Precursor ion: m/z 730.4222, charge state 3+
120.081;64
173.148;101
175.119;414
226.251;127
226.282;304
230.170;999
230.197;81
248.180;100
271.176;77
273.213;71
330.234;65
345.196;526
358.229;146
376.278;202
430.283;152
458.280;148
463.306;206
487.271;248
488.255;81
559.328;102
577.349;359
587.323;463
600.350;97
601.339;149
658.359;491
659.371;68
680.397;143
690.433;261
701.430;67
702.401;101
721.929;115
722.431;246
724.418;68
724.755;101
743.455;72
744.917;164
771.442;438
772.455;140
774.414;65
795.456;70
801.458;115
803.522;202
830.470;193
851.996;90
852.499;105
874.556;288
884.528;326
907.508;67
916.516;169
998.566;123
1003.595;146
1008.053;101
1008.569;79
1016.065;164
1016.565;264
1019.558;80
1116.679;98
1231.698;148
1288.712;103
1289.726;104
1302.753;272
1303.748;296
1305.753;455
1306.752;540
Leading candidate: [+229.1629]-QEISSLK[+229.1629]DELQTALR, confident
Modifications: a TMT 6/10/11-plex tag on the N-terminus and a TMT 6/10/11-plex tag on K7
Calculated mass: 2188.2469 Da
Explained intensity: 32%
Bonds covered: 9 of 14
From protein: Myosin phosphatase Rho-interacting protein (MPRIP, Q6WCQ1)
Position in protein: 918-932
Order not shown by the fragments: K7-D8, Q11-L14
Interpreted peaks: 175.119 y1, 230.170 whole tag, 271.176 y2-NH3, 330.234 a1, 358.229 b1, 487.271 b2, 600.350 b3, 680.397 b8 2+, 701.430 y6, 724.418 precursor-H2O 3+, 724.755 precursor-NH3 3+, 744.917 b9 2+, 774.414 b5, 795.456 y12 2+, 801.458 b10 2+, 830.470 y7, 851.996 y13 2+, 852.499 y13 2+ isotope, 907.508 b12-NH3 2+, 916.516 y14 2+, 1302.753 y9, 1303.748 y9 isotope

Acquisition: The specimen is from Homo sapiens. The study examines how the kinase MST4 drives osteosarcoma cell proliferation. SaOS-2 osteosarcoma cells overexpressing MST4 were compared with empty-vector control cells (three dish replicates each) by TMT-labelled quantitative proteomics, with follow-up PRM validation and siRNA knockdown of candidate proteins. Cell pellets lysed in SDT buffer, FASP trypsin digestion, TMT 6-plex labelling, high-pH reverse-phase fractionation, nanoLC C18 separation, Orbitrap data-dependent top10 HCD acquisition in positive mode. Sample details: strain: SaOS-2; material: osteosarcoma cells; tmt mix: MST4 overexpression and empty vector control, three replicates each. Proteolysis: trypsin. Acquisition: HCD on Orbitrap Fusion.